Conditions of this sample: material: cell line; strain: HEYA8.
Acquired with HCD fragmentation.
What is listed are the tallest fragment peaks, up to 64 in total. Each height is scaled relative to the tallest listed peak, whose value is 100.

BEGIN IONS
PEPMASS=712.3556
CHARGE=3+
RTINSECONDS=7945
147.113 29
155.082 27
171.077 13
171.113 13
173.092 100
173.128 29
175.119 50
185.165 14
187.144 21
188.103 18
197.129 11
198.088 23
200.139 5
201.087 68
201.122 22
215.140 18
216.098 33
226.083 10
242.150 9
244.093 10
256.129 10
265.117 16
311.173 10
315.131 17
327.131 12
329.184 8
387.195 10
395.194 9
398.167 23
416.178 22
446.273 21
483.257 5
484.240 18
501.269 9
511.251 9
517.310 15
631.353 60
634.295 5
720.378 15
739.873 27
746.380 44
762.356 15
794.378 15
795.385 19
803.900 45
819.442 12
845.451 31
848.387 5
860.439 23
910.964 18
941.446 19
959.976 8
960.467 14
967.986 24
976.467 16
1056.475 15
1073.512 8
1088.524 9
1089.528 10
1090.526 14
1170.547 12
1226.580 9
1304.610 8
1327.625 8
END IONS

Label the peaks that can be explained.
173.092 a(2)
201.087 b(2)
631.353 y(6)
175.119 y(1)
803.900 y(14)(2+)
746.380 y(7)
216.098 internal NT
845.451 y(8)
173.128 internal SL-CO
739.873 y(13)(2+)
967.986 y(17)(2+)
398.167 b(4)-H2O
860.439 y(15)(2+)
198.088 internal NT-H2O
201.122 internal SL
416.178 b(4)
187.144 internal TL-CO
446.273 y(4)
795.385 y(14)-NH3(2+)
215.140 internal TL
188.103 internal NT-CO
910.964 y(16)(2+)
315.131 b(3)
517.310 y(5)
960.467 y(9)
197.129 internal TL-H2O
226.083 internal EN-H2O
244.093 internal EN
311.173 internal NTL-H2O
242.150 internal LQ
511.251 b(5)-H2O
329.184 internal NTL

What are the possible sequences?
AENTLQSFRQDVDNASLAR 99%

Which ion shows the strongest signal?
The m/z 173.092 peak is a(2), meaning the first 2 residues (AE), charge 1+, minus CO.